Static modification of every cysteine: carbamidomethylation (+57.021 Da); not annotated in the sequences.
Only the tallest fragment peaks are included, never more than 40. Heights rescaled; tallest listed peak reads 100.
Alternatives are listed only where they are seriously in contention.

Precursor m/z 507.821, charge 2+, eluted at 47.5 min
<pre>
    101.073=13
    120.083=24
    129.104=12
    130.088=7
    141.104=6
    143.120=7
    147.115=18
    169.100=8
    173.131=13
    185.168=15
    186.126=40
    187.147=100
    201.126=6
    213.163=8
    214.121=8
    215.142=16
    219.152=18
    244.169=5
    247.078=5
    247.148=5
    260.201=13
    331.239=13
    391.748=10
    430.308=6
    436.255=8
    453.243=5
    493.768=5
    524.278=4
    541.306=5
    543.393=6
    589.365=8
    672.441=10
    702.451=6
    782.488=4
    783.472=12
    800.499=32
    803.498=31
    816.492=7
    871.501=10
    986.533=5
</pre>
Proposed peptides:
- TIQELVAIK (near certain, 99%)
Formula: C46H83N11O14
Explained intensity: 55%
Cleavages seen: 7 of 8
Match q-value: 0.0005
Species: Carnobacterium divergens
Order not shown by the fragments: T1-I2
Peak assignments: 187.15 = a2+, 800.50 = y7+, 147.12 = y1+, 215.14 = b2+, 185.17 = internal LV-CO, 101.07 = imm(Q), 331.24 = y3+, 260.20 = y2+, 783.47 = y7-NH3+, 129.10 = y1-H2O+, 672.44 = y6+, 391.75 = y7-H2O++, 213.16 = internal LV, 130.09 = y1-NH3+, 430.31 = y4+, 543.39 = y5+, 782.49 = y7-H2O+

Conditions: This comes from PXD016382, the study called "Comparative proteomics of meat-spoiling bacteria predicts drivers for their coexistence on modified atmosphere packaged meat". Sample conditions: material: bacterial cells; medium: meat simulation medium; time: exponential growth phase. The proteins were cleaved with trypsin. Spectra were recorded on Q Exactive HF-X using HCD fragmentation.